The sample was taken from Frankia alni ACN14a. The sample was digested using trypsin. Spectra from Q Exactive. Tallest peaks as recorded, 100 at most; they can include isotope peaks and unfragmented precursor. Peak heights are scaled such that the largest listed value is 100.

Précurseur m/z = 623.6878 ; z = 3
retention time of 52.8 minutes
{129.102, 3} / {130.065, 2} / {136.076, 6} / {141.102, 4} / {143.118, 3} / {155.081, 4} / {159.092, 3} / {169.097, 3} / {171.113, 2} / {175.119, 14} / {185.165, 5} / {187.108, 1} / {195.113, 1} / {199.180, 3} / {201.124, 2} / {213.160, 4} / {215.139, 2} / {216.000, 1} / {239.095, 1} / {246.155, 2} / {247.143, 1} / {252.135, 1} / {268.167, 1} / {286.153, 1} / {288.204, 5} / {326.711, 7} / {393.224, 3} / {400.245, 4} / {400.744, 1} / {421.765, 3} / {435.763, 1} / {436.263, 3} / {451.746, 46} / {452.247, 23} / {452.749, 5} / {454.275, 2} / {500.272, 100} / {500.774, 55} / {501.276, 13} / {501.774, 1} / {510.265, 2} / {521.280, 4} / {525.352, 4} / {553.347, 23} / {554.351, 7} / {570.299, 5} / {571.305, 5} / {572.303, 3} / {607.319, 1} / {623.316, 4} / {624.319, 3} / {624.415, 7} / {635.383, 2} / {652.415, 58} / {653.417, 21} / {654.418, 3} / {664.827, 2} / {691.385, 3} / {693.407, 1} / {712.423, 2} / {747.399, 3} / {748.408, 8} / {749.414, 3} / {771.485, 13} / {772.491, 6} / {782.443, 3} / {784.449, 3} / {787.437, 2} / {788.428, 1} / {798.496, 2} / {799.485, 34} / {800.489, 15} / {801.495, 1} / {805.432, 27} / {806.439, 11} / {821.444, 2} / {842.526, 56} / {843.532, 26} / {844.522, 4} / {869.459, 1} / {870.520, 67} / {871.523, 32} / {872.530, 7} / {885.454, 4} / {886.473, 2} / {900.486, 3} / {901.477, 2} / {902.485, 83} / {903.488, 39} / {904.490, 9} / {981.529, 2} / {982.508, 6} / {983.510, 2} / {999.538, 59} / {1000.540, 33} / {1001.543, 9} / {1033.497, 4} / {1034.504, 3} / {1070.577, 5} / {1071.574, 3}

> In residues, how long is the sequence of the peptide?
The peptide is 18 residues long.

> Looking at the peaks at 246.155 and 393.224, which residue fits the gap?
They sit 147.069 apart, and that matches phenylalanine (F) (residue mass 147.068).

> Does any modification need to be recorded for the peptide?
Negative.

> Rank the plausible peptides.
RLPSVVFAPPGGGLQFAR 99%

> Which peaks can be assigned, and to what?
175.12: y1 +R | 246.16: y2 +A | 393.22: y3 +F | 521.28: y4 +Q | 691.39: y6 +GL | 748.41: y7 +G | 805.43: y8 +G | 902.49: y9 +P | 451.75: y9^2+ | 999.54: y10 +P | 500.27: y10^2+ | 1070.58: y11 +A | 454.28: b4 | 553.35: b5 +V | 652.42: b6 +V | 326.71: b6^2+ | 799.49: b7 +F | 400.25: b7^2+ | 870.52: b8 +A | 435.76: b8^2+ | 885.45: y9-NH3 | 982.51: y10-NH3 | 436.26: b4-H2O | 635.38: b6-NH3 | 525.35: a5 | 624.42: a6 | 771.49: a7 | 842.53: a8 | 141.10: internal-AP-CO | 143.12: internal-GL-CO | 155.08: internal-PG | 169.10: internal-AP | 171.11: internal-GL | 187.11: internal-SV | 195.11: internal-PP | 247.14: internal-VF | 252.14: internal-PPG | 510.27: internal-PGGGLQ | 400.74: b7^2+ isotope | 452.25: y9^2+ isotope | 452.75: y9^2+ 2nd isotope | 500.77: y10^2+ isotope | 501.28: y10^2+ 2nd isotope | 501.77: y10^2+ 3rd isotope | 554.35: b5 isotope | 653.42: b6 isotope | 654.42: b6 2nd isotope | 749.41: y7 isotope | 772.49: a7 isotope | 800.49: b7 isotope | 801.50: b7 2nd isotope | 806.44: y8 isotope | 843.53: a8 isotope | 871.52: b8 isotope | 872.53: b8 2nd isotope | 903.49: y9 isotope | 904.49: y9 2nd isotope | 983.51: y10-NH3 isotope | 1000.54: y10 isotope | 1001.54: y10 2nd isotope | 1071.57: y11 isotope

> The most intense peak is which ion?
m/z: 500.272 | Ion: y10^2+ | Description: the last 10 residues (PPGGGLQFAR), charge 2+

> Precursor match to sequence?
We calculate m/z 623.6880, so the error is -0.3 ppm.

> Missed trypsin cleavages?
After R1; 1 in total.